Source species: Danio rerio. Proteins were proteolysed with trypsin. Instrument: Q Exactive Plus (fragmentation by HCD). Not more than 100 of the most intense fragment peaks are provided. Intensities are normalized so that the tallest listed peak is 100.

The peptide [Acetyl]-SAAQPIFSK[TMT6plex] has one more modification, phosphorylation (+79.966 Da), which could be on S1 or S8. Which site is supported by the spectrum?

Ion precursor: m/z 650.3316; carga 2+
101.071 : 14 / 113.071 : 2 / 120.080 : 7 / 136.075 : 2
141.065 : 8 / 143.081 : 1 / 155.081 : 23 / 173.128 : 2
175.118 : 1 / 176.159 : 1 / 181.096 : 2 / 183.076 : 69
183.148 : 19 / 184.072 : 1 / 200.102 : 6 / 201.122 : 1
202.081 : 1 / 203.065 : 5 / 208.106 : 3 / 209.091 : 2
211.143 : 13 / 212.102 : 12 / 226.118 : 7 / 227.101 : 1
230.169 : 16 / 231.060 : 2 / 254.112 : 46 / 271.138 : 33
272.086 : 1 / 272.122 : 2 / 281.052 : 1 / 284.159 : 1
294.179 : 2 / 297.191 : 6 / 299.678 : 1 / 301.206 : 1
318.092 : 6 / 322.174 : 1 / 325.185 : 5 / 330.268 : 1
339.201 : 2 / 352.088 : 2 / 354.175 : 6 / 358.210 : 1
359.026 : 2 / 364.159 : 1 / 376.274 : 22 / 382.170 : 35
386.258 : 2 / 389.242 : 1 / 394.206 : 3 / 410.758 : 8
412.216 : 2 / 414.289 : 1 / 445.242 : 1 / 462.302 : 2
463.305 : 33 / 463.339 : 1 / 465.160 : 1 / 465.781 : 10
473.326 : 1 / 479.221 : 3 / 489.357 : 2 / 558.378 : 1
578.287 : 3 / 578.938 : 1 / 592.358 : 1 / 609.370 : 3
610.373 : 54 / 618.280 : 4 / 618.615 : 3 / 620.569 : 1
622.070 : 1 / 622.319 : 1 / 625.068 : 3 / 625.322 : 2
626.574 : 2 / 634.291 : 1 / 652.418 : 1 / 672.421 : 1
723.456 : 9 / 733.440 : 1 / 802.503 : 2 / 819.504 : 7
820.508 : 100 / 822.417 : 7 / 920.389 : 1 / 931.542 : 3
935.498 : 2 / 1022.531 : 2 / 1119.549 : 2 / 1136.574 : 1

Localized to S1: [Acetyl]-S[Phospho]AAQPIFSK[TMT6plex]. With the modification on S1 there is a fit to y2 at 463.305, y3 at 610.373 and y5 at 820.508; with it on S8 there is not.

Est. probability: 99%
Assigned peaks:
mz,ion
101.07,imm(Q)
120.08,imm(F)
143.08,internal AA
183.08,b2-H3PO4
183.15,internal PI-CO
200.10,internal AQ
211.14,internal PI
226.12,internal QP
230.17,cleaved tag
254.11,b3-H3PO4
271.14,internal AAQ
281.05,b2
339.20,internal QPI
352.09,b3
358.21,internal PIF
376.27,y1
382.17,b4-H3PO4
410.76,y5^2+
445.24,internal PIFS
463.31,y2
465.78,y6-H2O^2+
479.22,b5-H3PO4
592.36,y3-H2O
610.37,y3
723.46,y4
802.50,y5-H2O
820.51,y5
931.54,y6-NH3